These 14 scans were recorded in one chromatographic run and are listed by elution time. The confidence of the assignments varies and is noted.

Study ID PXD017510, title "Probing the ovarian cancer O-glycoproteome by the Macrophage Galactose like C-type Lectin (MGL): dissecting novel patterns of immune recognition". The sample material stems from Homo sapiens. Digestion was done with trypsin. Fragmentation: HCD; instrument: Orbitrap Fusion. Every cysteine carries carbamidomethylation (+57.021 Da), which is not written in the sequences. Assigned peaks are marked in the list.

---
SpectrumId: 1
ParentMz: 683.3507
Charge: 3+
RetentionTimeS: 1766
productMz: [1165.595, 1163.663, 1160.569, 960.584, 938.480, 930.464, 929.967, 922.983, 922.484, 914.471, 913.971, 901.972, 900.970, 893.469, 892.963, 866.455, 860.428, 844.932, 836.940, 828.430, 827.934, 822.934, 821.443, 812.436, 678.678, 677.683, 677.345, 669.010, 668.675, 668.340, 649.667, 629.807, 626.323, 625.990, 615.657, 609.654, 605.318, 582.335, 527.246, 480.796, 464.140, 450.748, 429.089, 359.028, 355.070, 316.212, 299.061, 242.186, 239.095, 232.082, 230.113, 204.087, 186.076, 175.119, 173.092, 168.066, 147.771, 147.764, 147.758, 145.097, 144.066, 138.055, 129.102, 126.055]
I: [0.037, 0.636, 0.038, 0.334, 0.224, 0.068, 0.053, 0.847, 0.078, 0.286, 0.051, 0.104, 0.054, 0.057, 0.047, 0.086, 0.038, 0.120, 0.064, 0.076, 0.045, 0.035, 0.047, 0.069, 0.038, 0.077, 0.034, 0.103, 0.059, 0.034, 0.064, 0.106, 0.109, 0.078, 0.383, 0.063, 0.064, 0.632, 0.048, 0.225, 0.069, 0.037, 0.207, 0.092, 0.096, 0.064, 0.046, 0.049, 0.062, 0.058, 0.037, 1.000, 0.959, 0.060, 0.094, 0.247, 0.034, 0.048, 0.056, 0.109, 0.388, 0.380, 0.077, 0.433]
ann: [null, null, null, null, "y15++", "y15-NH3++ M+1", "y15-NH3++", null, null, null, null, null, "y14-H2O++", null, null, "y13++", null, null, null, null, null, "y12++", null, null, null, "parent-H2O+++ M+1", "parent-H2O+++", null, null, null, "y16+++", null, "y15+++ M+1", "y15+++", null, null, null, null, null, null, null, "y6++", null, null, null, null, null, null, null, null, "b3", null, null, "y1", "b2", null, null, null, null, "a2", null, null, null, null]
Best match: TAGSSGVT(+203.08)AGRPRPT(+203.08)AR
ID confidence: very low
Lower-ranked matches: n/a
Precursor neutral mass: 2047.030 Da

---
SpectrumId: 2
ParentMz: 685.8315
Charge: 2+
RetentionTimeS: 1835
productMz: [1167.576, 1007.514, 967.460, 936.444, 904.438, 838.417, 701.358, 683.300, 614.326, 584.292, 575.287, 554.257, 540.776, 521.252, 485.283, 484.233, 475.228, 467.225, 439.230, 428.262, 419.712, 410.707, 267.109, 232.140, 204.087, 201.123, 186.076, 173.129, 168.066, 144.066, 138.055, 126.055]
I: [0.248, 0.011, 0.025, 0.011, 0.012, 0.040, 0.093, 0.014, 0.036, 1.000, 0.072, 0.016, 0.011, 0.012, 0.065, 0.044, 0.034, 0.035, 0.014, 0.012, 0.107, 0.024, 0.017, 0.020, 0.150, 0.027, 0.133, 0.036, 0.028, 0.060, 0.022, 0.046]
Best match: unidentified
Precursor neutral mass: 1369.648 Da

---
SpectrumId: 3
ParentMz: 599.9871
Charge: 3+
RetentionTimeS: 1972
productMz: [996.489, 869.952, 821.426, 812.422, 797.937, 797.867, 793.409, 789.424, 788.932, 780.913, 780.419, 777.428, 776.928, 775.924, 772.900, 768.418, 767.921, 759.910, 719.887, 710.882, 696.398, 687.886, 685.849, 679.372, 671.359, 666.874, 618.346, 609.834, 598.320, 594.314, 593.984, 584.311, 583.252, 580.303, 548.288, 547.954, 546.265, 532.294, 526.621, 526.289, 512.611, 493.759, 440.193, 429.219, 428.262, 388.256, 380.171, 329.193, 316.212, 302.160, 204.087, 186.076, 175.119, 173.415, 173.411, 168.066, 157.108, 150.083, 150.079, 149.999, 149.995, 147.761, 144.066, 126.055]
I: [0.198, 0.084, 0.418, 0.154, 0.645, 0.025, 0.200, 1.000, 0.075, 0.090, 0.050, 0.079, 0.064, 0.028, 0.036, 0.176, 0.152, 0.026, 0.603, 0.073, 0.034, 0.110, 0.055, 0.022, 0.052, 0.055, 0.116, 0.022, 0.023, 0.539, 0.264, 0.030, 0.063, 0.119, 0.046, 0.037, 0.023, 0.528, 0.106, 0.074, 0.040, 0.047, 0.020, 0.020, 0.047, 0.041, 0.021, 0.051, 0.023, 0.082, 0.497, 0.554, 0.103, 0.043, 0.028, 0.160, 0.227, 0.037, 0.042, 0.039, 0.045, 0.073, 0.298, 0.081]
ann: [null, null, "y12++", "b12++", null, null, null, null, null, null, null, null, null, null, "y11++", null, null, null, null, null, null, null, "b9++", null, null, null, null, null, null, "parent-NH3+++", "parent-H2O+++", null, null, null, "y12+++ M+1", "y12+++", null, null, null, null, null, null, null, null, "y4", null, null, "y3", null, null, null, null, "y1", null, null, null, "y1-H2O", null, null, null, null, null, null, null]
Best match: RPPT(+203.08)T(+203.08)APSRVPGR
ID confidence: very low
Lower-ranked matches: RPPT(+203.08)TAPS(+203.08)RVPGR [very low]; RPPTT(+203.08)APS(+203.08)RVPGR [very low]
Precursor neutral mass: 1796.939 Da

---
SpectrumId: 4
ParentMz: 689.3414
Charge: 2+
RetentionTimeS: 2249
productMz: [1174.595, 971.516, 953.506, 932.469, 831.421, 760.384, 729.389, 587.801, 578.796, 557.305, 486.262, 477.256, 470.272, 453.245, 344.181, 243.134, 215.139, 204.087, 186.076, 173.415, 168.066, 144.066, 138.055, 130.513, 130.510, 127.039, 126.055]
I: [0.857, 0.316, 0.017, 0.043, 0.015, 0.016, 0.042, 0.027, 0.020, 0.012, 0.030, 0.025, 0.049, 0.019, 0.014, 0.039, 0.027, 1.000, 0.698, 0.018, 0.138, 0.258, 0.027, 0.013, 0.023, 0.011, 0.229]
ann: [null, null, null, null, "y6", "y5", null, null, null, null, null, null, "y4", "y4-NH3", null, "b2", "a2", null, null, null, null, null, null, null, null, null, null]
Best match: LET(+203.08)AS(+203.08)PPTR
ID confidence: very low
Lower-ranked matches: n/a
Precursor neutral mass: 1376.668 Da

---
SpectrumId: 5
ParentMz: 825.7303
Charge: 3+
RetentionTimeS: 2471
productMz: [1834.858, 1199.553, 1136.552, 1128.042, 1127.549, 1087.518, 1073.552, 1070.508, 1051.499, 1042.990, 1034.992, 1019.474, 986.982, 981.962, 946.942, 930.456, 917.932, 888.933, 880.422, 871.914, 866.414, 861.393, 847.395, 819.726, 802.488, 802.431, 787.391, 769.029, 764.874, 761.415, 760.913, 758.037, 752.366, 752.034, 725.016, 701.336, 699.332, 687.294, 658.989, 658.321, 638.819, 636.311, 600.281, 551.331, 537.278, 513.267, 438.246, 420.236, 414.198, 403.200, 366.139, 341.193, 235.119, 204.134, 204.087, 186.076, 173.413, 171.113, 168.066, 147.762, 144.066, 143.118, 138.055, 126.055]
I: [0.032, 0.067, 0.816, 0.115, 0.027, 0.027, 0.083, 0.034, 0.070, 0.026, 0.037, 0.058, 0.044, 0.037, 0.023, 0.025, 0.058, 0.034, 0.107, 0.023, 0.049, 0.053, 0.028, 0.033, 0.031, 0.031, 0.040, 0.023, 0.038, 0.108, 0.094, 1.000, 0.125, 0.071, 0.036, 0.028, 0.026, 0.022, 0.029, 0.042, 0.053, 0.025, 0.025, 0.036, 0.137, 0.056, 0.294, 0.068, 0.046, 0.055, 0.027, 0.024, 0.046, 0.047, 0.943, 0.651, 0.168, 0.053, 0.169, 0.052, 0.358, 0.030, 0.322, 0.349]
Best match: none found
Precursor neutral mass: 2474.169 Da

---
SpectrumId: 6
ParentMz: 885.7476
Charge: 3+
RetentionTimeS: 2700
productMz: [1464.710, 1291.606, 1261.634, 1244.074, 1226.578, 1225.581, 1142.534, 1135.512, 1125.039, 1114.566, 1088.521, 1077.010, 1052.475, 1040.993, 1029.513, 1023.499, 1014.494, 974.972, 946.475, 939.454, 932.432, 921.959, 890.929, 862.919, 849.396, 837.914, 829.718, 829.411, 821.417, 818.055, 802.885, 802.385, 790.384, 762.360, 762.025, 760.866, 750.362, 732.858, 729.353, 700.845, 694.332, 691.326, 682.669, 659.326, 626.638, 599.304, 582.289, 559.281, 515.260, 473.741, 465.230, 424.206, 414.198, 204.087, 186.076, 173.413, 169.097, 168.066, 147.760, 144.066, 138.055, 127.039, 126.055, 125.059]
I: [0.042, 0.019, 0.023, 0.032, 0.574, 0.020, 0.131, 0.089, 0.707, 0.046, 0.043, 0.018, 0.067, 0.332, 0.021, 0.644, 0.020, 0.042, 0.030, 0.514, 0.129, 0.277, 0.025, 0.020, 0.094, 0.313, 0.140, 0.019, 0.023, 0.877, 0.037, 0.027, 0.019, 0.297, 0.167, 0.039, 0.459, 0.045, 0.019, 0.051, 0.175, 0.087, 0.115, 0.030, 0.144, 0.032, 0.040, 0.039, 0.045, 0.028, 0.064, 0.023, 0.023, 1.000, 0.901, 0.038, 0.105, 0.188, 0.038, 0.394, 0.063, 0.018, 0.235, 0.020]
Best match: no peptide assigned
Precursor neutral mass: 2654.221 Da

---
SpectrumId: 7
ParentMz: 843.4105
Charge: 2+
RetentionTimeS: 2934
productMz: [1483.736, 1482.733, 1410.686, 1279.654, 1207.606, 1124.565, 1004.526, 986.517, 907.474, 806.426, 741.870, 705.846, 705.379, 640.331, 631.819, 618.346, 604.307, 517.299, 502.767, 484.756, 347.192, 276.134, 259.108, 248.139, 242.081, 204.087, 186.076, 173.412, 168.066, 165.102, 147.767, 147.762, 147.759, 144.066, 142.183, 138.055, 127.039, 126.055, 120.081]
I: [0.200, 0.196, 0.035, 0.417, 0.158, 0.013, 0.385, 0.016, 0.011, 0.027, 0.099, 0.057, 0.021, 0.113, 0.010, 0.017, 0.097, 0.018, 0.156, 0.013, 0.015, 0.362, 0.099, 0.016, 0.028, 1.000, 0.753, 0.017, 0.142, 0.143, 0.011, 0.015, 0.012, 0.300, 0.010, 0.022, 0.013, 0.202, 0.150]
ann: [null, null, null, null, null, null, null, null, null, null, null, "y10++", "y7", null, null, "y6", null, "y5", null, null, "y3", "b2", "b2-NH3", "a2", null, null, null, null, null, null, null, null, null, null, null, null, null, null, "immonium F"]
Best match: FQPT(+203.08)T(+203.08)STGIAEK
ID confidence: very low
Lower-ranked matches: n/a
Precursor neutral mass: 1684.806 Da

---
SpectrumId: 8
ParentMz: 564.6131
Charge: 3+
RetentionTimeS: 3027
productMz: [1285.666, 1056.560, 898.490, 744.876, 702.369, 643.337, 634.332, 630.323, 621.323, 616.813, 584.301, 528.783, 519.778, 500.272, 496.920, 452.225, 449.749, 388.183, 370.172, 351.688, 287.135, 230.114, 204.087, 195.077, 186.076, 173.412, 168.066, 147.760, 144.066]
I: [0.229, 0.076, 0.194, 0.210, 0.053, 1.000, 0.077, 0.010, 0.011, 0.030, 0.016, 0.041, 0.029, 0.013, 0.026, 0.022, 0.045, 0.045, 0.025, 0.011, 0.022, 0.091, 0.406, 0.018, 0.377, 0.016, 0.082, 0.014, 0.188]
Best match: not identified
Precursor neutral mass: 1690.817 Da

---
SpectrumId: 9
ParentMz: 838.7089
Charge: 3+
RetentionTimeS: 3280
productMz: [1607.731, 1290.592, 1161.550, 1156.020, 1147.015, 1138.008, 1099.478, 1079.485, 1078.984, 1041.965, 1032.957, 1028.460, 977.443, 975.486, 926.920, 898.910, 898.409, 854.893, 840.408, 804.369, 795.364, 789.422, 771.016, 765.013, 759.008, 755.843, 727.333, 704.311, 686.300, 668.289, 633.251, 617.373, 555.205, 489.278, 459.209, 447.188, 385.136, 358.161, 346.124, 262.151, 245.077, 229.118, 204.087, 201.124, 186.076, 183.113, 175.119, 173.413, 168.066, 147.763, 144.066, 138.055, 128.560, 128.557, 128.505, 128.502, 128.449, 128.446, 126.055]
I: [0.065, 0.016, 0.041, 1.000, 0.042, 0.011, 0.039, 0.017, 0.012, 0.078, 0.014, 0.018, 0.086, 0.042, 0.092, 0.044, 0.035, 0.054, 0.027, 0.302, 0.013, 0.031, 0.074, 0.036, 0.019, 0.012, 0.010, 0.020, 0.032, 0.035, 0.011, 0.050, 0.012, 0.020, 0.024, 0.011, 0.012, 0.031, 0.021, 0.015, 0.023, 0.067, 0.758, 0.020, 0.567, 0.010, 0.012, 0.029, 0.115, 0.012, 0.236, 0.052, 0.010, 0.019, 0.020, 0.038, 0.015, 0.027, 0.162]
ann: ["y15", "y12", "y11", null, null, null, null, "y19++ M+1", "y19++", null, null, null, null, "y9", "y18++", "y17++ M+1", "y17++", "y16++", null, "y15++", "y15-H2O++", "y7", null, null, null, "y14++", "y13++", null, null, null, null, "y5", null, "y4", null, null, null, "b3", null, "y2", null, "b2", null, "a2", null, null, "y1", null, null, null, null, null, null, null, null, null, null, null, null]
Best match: IDET(+203.08)GSTPGYEGEGEGDKNISR
ID confidence: low
Lower-ranked matches: IDETGS(+203.08)TPGYEGEGEGDKNISR [very low]
Taxon: Homo sapiens
Precursor neutral mass: 2513.105 Da

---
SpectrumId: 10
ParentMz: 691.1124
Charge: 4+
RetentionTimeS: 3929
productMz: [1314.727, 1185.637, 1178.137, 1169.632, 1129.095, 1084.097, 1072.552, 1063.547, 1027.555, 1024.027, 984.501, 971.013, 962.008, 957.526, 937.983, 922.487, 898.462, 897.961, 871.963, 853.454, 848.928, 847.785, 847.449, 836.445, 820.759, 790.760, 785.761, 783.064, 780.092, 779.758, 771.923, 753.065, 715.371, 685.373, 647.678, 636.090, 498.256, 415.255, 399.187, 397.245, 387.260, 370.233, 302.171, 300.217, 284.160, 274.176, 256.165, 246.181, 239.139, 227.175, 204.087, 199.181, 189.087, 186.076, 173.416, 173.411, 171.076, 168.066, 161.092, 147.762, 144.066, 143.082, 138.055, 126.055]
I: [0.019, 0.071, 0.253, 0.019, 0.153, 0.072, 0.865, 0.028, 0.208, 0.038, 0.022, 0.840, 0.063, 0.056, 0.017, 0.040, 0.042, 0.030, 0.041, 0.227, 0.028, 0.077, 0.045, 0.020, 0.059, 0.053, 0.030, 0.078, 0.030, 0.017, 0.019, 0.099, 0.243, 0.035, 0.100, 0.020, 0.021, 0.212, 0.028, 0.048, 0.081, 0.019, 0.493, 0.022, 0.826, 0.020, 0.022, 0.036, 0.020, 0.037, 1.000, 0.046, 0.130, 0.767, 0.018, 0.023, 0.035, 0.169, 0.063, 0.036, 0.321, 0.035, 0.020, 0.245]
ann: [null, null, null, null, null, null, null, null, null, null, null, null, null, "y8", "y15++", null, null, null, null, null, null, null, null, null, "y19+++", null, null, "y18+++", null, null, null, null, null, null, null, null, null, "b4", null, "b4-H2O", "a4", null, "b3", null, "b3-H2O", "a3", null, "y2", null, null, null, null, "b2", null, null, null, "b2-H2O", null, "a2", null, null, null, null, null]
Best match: STILPT(+203.08)AEVEGT(+203.08)KAPVEKEEVK
ID confidence: low
Lower-ranked matches: n/a
Precursor neutral mass: 2760.420 Da

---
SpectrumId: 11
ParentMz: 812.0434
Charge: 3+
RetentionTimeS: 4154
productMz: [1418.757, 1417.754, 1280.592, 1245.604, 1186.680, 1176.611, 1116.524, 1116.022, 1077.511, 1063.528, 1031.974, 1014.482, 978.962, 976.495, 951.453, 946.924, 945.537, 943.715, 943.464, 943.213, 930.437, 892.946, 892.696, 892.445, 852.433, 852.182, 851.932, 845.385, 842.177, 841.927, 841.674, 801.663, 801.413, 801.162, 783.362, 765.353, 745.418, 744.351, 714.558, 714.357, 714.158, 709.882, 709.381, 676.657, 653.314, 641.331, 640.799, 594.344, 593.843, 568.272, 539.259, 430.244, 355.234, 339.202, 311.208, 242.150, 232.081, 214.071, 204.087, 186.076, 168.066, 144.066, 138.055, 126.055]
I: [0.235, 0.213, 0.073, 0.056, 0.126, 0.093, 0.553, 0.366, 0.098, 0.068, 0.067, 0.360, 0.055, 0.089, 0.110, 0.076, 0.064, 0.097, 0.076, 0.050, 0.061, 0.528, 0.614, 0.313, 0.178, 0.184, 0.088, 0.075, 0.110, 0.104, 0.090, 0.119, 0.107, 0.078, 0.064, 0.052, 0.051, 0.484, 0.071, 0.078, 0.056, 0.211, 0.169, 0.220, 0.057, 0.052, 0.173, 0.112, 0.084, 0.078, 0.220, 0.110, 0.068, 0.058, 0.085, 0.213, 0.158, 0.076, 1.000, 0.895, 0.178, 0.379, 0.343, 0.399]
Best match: not identified
Precursor neutral mass: 2433.108 Da

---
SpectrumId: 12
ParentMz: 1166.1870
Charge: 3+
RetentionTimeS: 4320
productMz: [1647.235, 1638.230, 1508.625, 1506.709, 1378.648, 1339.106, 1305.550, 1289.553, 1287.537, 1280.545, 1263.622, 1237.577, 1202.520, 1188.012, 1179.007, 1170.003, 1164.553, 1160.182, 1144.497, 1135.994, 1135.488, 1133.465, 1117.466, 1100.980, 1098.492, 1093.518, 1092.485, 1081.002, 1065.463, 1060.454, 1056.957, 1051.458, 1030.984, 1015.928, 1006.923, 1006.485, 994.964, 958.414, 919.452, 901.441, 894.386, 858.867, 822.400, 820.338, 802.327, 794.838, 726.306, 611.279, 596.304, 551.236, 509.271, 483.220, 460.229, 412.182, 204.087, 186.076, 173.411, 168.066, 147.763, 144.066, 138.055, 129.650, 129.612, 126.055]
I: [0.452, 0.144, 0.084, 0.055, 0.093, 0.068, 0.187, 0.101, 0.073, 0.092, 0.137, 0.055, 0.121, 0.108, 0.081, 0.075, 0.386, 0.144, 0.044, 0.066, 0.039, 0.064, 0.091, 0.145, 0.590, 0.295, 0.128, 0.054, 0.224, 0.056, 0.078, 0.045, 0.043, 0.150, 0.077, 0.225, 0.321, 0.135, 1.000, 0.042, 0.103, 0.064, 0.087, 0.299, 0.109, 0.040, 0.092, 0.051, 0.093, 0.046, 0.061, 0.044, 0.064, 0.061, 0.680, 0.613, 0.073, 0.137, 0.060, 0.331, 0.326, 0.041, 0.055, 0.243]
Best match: no reliable match
Precursor neutral mass: 3495.539 Da

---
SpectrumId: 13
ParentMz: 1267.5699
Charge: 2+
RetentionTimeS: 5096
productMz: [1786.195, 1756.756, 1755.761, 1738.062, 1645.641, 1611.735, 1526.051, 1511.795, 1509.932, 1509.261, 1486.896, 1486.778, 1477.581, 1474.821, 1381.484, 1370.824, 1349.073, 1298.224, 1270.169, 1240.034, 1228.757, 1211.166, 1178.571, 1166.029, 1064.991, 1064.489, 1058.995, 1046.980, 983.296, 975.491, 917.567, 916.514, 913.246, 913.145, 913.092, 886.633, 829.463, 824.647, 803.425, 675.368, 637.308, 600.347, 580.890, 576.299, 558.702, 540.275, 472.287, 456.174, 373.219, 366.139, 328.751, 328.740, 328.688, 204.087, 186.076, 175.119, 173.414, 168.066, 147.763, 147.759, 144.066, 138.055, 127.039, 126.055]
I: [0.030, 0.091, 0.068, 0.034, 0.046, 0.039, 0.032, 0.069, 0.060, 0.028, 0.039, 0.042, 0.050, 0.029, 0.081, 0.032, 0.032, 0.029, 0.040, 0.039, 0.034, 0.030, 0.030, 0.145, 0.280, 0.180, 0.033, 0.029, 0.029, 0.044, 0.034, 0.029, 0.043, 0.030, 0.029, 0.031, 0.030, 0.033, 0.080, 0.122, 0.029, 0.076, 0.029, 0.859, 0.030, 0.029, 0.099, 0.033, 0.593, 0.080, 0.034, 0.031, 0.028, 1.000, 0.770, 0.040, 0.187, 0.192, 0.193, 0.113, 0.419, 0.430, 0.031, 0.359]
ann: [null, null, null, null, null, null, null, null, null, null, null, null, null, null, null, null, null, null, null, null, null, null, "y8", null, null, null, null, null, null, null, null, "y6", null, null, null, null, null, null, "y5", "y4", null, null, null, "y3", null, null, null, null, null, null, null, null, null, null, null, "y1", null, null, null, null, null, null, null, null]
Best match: DTT(+203.08)SSSSADSTIM(+15.99)DIQVPT(+203.08)R
ID confidence: very low
Lower-ranked matches: DT(+203.08)TSSSSADSTIM(+15.99)DIQVPT(+203.08)R [very low]; DTTS(+203.08)SSSADSTIM(+15.99)DIQVPT(+203.08)R [very low]
Precursor neutral mass: 2533.125 Da

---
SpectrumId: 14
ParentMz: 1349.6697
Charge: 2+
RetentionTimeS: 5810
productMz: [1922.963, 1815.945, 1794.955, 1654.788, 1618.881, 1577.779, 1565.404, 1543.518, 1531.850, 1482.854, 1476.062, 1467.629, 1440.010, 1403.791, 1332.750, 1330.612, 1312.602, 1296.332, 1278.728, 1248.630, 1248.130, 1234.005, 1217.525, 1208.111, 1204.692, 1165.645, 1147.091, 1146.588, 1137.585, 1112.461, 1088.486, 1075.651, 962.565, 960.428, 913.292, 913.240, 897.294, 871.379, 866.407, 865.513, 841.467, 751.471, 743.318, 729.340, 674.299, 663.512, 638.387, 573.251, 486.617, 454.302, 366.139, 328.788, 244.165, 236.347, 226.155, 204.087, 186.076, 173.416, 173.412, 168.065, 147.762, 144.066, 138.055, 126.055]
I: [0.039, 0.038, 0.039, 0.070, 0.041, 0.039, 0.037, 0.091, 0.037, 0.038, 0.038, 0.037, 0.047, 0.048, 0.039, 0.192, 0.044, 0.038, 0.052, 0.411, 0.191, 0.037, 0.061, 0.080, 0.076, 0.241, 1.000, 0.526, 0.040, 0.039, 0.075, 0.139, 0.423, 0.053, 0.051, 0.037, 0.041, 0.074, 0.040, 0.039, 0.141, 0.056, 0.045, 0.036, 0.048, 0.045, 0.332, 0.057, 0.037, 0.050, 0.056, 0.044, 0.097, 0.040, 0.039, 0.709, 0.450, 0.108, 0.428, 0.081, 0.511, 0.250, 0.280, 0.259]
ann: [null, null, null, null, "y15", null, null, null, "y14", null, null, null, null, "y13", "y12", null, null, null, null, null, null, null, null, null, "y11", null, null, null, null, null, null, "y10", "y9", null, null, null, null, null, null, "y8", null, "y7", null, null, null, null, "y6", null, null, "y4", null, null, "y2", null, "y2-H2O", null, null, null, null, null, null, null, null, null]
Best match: AGS(+203.08)IEDT(+203.08)SQAQELPNLPSPLPK
ID confidence: low
Lower-ranked matches: AGSIEDT(+203.08)S(+203.08)QAQELPNLPSPLPK [very low]
Taxon: Homo sapiens
Precursor neutral mass: 2697.325 Da